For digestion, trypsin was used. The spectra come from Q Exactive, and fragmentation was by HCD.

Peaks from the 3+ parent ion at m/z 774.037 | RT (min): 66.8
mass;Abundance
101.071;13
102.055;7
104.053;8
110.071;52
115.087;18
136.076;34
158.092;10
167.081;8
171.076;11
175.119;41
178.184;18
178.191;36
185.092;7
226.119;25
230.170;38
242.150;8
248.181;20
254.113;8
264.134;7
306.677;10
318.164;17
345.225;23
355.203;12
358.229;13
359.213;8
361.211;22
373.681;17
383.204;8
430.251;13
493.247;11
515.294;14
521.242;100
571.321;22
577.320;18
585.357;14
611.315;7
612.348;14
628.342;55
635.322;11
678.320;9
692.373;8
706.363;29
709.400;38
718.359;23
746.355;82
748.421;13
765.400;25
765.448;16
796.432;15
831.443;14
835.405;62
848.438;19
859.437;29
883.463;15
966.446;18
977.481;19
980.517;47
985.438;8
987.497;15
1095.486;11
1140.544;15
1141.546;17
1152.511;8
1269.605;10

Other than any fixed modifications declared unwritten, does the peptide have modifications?
Yes. Modification entry: a TMT 6/10/11-plex tag on the N-terminus.

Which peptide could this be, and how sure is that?
* (tmt)-EAFEEMEGTSPSSPPPSGVR | 99%

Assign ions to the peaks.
{"immonium E": 102.055, "immonium M": 104.053, "y1-17": 158.092, "y1": 175.119, "tag ion": 230.170, "y6^2+": 306.677, "y7^2+": 355.203, "b1": 359.213, "b2": 430.251, "y5": 515.294, "b3": 577.320, "y6": 612.348, "y7-17": 692.373, "b4": 706.363, "y7": 709.400, "y8": 796.432, "b5": 835.405, "y9": 883.463, "b6": 966.446, "y10": 980.517, "b7": 1095.486, "b8": 1152.511}
Probably co-isolated: (tmt)-MC(cam)PQLQQYEM(ox)HGPEGLR, 3+, precursor 773.70. Ions: y3 345.225, b2 521.242, y5 571.321, y6 628.342, b4 746.355, y7 765.400, b5 859.437, b6 987.497